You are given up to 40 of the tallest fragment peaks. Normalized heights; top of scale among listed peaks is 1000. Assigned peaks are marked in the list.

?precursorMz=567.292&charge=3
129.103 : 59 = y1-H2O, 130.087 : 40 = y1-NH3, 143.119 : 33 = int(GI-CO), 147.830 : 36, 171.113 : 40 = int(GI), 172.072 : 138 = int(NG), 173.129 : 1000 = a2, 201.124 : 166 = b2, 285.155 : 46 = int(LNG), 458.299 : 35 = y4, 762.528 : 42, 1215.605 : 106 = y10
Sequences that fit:
  SLNGIDEENNRPTLK [60%]
Neutral mass: 1698.854 Da

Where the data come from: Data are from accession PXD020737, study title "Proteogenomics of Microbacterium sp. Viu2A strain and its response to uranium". The sample was prepared from Microbacterium sp. Proteins separated briefly by SDS-PAGE, excised as polyacrylamide bands, trypsin-digested; peptides analysed by nanoLC-MS/MS on a Q Exactive HF with a 180-min gradient. Enzyme: trypsin. Acquired on Q Exactive HF.